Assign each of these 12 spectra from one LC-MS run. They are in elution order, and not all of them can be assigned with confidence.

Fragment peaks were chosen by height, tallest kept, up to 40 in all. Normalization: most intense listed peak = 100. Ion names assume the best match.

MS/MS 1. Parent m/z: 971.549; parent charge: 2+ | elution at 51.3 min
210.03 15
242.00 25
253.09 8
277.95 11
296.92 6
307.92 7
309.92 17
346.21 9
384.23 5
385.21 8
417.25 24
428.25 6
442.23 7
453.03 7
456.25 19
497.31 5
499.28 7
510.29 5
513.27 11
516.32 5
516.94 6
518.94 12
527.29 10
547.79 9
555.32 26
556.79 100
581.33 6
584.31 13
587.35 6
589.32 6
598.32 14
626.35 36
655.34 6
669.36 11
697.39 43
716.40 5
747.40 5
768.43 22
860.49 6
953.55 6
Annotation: no ion series assigned
Putative peptide: not identified
Observed mass: 1941.083 Da

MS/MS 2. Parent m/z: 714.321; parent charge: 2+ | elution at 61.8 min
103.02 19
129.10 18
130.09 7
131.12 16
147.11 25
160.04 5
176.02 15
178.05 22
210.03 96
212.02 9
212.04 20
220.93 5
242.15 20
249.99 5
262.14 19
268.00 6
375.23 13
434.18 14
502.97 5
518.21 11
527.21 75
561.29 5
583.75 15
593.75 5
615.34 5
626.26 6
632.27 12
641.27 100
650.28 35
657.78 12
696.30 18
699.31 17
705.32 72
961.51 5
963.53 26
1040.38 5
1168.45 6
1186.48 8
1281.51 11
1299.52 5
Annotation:
- 147.11: y1 +K
- 262.14: y2 +D
- 375.23: y3 +I
- 561.29: y5 +AD
- 1186.48: y12
- 593.75: y12^2
- 657.78: y13^2 +Q
- 242.15: b2 +IQ
- 129.10: y1-18
- 130.09: y1-17
- 705.32: prec-18^2
Putative peptide: IQASGGLSDADIDK plus a calcium ion in place of two protons (+37.947 Da), site not determined 40%
Observed mass: 1426.627 Da

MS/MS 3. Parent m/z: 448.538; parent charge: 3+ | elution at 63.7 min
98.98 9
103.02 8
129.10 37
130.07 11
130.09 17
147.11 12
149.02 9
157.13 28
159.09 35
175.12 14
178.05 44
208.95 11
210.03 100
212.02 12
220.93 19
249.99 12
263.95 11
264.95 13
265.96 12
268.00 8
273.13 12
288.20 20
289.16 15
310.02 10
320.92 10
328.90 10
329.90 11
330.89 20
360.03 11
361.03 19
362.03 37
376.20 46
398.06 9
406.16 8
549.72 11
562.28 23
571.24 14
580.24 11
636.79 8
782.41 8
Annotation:
- 147.11: y1 +K
- 580.24: y11^2
- 636.79: y12^2 +L
- 129.10: y1-18
- 130.09: y1-17
- 571.24: y11-18^2
- 157.13: a2
Putative peptide: ALESSLGDAESVK, carrying a calcium ion in place of two protons (+37.947 Da) at an undetermined site 40%
Observed mass: 1342.592 Da

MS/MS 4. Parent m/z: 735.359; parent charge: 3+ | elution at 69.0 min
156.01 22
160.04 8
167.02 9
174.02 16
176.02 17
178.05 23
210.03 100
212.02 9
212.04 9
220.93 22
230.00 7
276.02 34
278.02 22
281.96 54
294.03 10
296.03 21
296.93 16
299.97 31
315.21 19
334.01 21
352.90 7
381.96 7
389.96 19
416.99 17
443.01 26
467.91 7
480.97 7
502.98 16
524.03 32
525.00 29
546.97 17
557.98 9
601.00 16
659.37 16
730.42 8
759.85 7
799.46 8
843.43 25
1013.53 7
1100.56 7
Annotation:
- 659.37: y6
- 730.42: y7 +A
- 315.21: b3 +VSK
- 799.46: b7
- 1100.56: b10 +ADD
Putative peptide: VSKEELLADDEDEASEKPAK via the M+1 peak 90%
Observed mass: 2203.055 Da (M+1 peak); Order taken from the database: V1-K3, E4-L7, A8-D10, E11-E13, S15-K20

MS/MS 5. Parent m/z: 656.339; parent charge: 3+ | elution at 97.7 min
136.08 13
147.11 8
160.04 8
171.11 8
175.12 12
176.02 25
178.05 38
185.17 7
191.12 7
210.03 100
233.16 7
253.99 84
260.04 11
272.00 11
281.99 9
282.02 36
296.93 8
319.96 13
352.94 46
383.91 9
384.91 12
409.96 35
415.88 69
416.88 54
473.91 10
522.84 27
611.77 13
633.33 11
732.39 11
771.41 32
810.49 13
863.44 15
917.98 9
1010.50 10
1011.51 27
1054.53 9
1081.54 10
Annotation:
- 147.11: y1 +K
- 633.33: y6
- 732.39: y7 +V
- 863.44: y8 +M
- 1010.50: y9 +F
- 1081.54: y10 +A
- 1011.51: y9+i
Putative peptide: KVAVGSDN(deam)LAFMVDADGKK via the M+1 peak 45% / KVAVGSDNLAFMVDADGKK via the M+2 peak 40%
Deamidation and a 13C precursor both add about 1 Da.
Observed mass: 1965.995 Da (M+1 peak)

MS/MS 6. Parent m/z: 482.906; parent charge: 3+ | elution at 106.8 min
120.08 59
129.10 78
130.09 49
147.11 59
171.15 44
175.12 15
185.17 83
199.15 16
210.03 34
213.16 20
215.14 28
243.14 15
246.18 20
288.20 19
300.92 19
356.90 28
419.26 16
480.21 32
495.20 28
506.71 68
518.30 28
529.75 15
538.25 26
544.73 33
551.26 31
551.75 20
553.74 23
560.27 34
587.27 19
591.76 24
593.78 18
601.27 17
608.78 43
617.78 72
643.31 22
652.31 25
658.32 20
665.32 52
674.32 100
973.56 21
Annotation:
- 147.11: y1 +K
- 246.18: y2 +V
- 560.27: y9^2
- 617.78: y10^2 +D
- 674.32: y11^2 +L
- 213.16: b2 +VL
- 129.10: y1-18
- 130.09: y1-17
- 551.26: y9-18^2
- 551.75: y9-17^2
- 608.78: y10-18^2
- 665.32: y11-18^2
- 185.17: a2
- 215.14: internal TI
- 243.14: internal EI
Putative peptide: VLDTTIYDEIVK plus a calcium ion in place of two protons (+37.947 Da), site not determined 40%
Observed mass: 1445.696 Da

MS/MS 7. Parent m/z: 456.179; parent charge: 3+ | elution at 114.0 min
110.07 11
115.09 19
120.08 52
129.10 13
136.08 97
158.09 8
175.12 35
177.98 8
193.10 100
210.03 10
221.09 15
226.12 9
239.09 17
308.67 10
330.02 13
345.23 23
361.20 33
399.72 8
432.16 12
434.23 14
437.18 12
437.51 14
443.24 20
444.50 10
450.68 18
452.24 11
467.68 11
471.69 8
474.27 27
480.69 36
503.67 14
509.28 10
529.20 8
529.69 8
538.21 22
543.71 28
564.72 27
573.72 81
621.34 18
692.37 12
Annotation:
- 175.12: y1 +R
- 361.20: y2 +W
- 480.69: y7^2
- 538.21: y8^2 +D
- 573.72: y9^2 +A
- 437.18: y10^3 +Y
- 221.09: b2 +GY
- 158.09: y1-17
- 471.69: y7-18^2
- 529.20: y8-18^2
- 529.69: y8-17^2
- 564.72: y9-18^2
- 193.10: a2
- 136.08: Y immonium
- 437.51: y10^3+i
Putative peptide: GYADAMMLDWR with a calcium ion in place of two protons (+37.947 Da) (unlocalised) 90%
Observed mass: 1365.515 Da

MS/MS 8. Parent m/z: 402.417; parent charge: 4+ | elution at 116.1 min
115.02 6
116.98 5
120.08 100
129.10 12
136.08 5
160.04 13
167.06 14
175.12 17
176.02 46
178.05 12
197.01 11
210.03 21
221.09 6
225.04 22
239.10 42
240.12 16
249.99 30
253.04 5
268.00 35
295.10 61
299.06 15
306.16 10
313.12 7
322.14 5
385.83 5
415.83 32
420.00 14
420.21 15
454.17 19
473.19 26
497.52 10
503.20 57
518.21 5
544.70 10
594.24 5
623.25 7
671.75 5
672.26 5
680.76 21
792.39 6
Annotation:
- 175.12: y1 +R
- 306.16: y2 +M
- 420.21: y3 +N
- 672.26: y5 +VD(ca)
- 623.25: y9^2
- 680.76: y10^2 +D
- 671.75: y10-18^2
- 120.08: F immonium
Putative peptide: VFDC(cam)LNWVDNMR, carrying a calcium ion in place of two protons (+37.947 Da) at an undetermined site 75%
Observed mass: 1605.639 Da

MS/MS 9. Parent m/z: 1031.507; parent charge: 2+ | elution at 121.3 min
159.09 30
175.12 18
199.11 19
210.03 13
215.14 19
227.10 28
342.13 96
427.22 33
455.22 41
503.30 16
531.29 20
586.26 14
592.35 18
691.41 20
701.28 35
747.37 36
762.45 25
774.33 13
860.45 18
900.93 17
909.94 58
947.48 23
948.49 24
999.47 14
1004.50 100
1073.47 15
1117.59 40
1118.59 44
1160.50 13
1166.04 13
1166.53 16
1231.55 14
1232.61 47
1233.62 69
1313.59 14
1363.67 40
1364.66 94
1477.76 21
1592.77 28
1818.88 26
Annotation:
- 175.12: y1 +R
- 531.29: y4 +EQV
- 747.37: y6 +TD
- 860.45: y7 +I
- 947.48: y8 +S
- 1004.50: y9 +G
- 1117.59: y10 +L
- 1232.61: y11 +D
- 1363.67: y12 +M
- 900.93: y16-17^2
- 215.14: a2
- 342.13: internal PED
- 455.22: internal PEDI
- 586.26: internal PEDIM
- 701.28: internal PEDIMD
- 948.49: y8+i
- 1118.59: y10+i
- 1233.62: y11+i
- 1364.66: y12+i
Putative peptide: LEPEDIMDLGSITDEQVR via the M+2 peak 90%
Observed mass: 2060.999 Da (M+2 peak); Order taken from the database: L1-I6, T13-D14, E15-V17

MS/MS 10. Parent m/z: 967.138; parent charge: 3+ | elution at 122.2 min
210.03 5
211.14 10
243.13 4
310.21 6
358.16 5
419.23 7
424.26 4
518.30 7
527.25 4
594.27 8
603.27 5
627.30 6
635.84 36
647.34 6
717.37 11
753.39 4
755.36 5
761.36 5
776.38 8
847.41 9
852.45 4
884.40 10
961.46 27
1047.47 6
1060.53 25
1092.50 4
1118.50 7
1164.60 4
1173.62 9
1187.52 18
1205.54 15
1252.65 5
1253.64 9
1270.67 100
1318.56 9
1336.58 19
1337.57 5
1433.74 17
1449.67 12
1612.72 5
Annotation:
- 419.23: y4
- 518.30: y5 +V
- 647.34: y6 +E
- 776.38: y7 +E
- 847.41: y8 +A
- 961.46: y9 +N
- 1060.53: y10 +V
- 1173.62: y11 +I
- 1270.67: y12 +P
- 635.84: y12^2
- 1433.74: y13 +Y
- 717.37: y13^2
- 243.13: b2 +LE
- 358.16: b3 +D
- 627.30: b6 +PAT
- 755.36: b8 +GA
- 884.40: b9 +E
- 1047.47: b10 +Y
- 1118.50: b11 +A
- 1205.54: b12 +S
- 1252.65: y12-18
- 1253.64: y12-17
- 1187.52: b12-18
- 211.14: internal PI
- 310.21: internal PIV
- 424.26: internal PIVN
- 527.25: internal PATGAE
Putative peptide: LEDPATGAEYASM(ox)LYPIVNAEEVNTGK via the M+1 peak 90%
Observed mass: 2898.392 Da (M+1 peak); Order taken from the database: L1-E2, P4-T6, G7-A8, M13-L14, N24-K27

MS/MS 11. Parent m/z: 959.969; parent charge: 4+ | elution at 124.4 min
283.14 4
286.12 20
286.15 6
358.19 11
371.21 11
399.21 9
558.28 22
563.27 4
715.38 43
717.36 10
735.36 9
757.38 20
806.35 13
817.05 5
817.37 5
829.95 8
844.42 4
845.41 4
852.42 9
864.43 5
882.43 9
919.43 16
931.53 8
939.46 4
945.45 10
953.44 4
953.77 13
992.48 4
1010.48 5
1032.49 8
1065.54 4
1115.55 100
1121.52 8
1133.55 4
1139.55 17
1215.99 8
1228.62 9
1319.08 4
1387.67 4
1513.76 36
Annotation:
- 563.27: y4
- 806.35: y6 +NE
- 919.43: y7 +I
- 1115.55: y9 +PV
- 558.28: y9^2
- 1228.62: y10 +L
- 1513.76: y13 +PGM
- 757.38: y13^2
- 735.36: b8
- 882.43: b9 +F
- 939.46: b10 +G
- 1010.48: b11 +A
- 1139.55: b12 +E
- 717.36: b8-18
- 864.43: b9-18
- 992.48: b11-18
- 1121.52: b12-18
- 283.14: internal PNA
- 286.12: internal MPG
- 399.21: internal PGML
Putative peptide: LFSGASTAFGAEPNANVSLVDAAMPGMLPVINEEC(cam)VR via the M+2 peak 80% / LFSGASTAFGAEPNAN(deam)VSLVDAAMPGMLPVINEEC(cam)VR via the M+1 peak 5%
Deamidation and a 13C precursor both add about 1 Da.
Observed mass: 3835.847 Da (M+2 peak)

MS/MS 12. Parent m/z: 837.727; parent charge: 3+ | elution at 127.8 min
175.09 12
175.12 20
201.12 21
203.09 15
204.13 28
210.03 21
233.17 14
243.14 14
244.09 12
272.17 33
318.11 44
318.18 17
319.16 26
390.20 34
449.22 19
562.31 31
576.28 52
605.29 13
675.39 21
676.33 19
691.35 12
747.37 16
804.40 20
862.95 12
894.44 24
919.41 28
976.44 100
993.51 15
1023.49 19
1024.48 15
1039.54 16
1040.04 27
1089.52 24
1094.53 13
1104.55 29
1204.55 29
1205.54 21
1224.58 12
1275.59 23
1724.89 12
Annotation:
- 175.12: y1 +R
- 605.29: y5
- 676.33: y6 +A
- 747.37: y7 +A
- 894.44: y8 +F
- 1023.49: y9 +E
- 1094.53: y10 +A
- 1205.54: y11-18
- 1024.48: y19-17^2
Putative peptide: QMLAEAAQEALEEAEFAATEAER via the M+3 peak 90%
Observed mass: 2510.159 Da (M+3 peak); Order taken from the database: Q1-E13, T19-E22

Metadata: Enzyme: trypsin. Spectrometer: Q Exactive.